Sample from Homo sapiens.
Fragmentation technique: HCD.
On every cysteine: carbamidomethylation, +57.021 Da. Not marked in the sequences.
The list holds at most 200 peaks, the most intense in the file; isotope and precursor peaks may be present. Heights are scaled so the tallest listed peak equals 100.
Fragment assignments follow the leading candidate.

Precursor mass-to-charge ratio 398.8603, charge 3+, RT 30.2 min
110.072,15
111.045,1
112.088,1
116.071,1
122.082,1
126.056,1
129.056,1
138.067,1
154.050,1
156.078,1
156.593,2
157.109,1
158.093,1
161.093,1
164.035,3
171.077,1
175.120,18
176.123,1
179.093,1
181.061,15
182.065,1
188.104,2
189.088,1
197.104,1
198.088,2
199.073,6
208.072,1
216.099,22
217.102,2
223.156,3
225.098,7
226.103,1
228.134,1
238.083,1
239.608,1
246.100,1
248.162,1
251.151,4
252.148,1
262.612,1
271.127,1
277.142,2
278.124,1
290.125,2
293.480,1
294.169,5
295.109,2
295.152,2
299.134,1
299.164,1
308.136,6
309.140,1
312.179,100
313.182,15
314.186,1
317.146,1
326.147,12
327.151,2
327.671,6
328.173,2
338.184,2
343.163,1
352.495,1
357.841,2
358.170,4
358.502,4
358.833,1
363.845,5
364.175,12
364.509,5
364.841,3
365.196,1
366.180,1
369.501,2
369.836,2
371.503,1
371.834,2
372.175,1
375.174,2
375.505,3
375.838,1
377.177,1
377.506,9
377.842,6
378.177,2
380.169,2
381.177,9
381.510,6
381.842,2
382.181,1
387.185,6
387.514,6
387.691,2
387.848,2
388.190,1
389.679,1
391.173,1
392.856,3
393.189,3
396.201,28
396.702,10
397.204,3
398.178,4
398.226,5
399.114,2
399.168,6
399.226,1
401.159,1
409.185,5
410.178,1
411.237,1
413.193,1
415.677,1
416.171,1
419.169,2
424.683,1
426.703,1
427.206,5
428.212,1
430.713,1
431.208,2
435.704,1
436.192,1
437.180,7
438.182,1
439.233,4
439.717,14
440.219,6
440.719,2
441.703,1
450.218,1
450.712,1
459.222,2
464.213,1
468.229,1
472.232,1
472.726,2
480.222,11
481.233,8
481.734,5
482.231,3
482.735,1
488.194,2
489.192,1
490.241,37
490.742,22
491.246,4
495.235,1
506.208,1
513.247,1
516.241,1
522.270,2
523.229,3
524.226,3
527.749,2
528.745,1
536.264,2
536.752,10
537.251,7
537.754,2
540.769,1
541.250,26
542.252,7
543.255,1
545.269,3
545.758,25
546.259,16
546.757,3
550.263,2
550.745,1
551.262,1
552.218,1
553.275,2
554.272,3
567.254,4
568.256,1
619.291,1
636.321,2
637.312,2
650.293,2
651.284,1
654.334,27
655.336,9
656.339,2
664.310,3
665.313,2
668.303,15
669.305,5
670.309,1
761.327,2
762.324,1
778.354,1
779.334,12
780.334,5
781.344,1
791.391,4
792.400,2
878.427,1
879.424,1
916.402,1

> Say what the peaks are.
175.120 y1+; 312.179 y2+; 156.593 y2++; 427.206 y3+; 541.250 y4+; 654.334 y5+; 327.671 y5++; 791.391 y6+; 396.201 y6++; 878.427 y7+; 439.717 y7++; 293.480 y7+++; 490.241 y8++; 554.272 y9++; 216.099 b2+; 317.146 b3+; 271.127 b5++; 157.109 y1-H2O+; 158.093 y1-NH3+; 294.169 y2-H2O+; 295.152 y2-NH3+; 410.178 y3-NH3+; 524.226 y4-NH3+; 637.312 y5-NH3+; 387.691 y6-NH3++; 430.713 y7-H2O++; 431.208 y7-NH3++; 481.233 y8-H2O++; 545.269 y9-H2O++; 545.758 y9-NH3++; 198.088 b2-H2O+; 199.073 b2-NH3+; 299.134 b3-H2O+; 523.229 b5-H2O+; 262.612 b5-NH3++; 188.104 a2+; 392.856 precursor-H2O+++; 393.189 precursor-NH3+++; 161.093 int(TS-CO); 171.077 int(TS-H2O); 189.088 int(TS); 197.104 int(SH-CO); 223.156 int(HL-CO); 225.098 int(SH); 228.134 int(LN); 251.151 int(HL); 308.136 int(TSH-H2O); 326.147 int(TSH); 338.184 int(SHL); 343.163 int(LND); 365.196 int(HLN); 439.233 int(TSHL); 480.222 int(HLND); 110.072 H immonium; 112.088 R-NH3 immonium; 176.123 y1+ isotope; 217.102 b2+ isotope; 226.103 int(SH) isotope; 309.140 int(TSH-H2O) isotope; 313.182 y2+ isotope; 314.186 y2+ 2nd isotope; 327.151 int(TSH) isotope; 328.173 y5++ isotope; 388.190 y6-NH3++ isotope; 396.702 y6++ isotope; 397.204 y6++ 2nd isotope; 428.212 y3+ isotope; 440.219 y7++ isotope; 440.719 y7++ 2nd isotope; 481.734 y8-H2O++ isotope; 490.742 y8++ isotope; 491.246 y8++ 2nd isotope; 542.252 y4+ isotope; 543.255 y4+ 2nd isotope; 546.259 y9-NH3++ isotope; 546.757 y9-NH3++ 2nd isotope; 655.336 y5+ isotope; 656.339 y5+ 2nd isotope; 792.400 y6+ isotope; 879.424 y7+ isotope

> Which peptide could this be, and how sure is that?
SQTSHLNDHR
Confidence: very strong
Could also be: none